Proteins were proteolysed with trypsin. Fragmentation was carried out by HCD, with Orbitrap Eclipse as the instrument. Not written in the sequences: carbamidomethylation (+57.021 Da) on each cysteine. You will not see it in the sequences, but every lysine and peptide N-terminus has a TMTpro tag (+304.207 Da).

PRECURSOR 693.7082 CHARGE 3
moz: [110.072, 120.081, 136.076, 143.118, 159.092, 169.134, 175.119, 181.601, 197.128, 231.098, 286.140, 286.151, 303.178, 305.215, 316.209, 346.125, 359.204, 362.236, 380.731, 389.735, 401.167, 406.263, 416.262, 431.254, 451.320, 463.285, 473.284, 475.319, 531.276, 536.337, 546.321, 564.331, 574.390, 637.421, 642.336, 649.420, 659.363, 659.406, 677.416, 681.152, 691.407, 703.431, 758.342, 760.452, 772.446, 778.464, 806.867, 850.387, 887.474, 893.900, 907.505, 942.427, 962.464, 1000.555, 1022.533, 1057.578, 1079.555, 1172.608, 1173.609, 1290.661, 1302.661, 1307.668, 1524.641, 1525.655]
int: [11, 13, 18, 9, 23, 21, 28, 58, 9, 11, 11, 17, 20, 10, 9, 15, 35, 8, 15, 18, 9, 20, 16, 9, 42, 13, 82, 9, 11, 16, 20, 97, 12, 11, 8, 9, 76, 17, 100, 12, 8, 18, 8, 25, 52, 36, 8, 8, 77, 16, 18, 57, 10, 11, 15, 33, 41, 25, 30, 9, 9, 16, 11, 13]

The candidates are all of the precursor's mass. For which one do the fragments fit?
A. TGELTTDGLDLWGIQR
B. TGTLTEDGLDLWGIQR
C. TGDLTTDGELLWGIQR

The answer is TGTLTEDGLDLWGIQR, option B. Matched b and y fragment ions: 16 for A, 19 for B and 10 for C.

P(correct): 0.99
Peak assignments: y_1 175.119, y_2 303.178, y_3 416.262, y_4 473.284, y_5 659.363, y_6 772.446, y_7 887.474, y_8 1000.555, y_9 1057.578, y_10 1172.608, b_1 406.263, b_2 463.285, b_3 564.331, b_4 677.416, b_5 778.464, b_6 907.505, b_7 1022.533, b_8 1079.555, b_10 1307.668, y_2-NH3 286.151, y_5-NH3 642.336, b_3-H2O 546.321, b_4-H2O 659.406, b_5-H2O 760.452, a_3 536.337, a_4 649.420, internal TE 231.098, internal DGL 286.140, internal TED 346.125, internal DGLD 401.167, immonium W 159.092, intact tag 305.215, y_10 13C 1173.609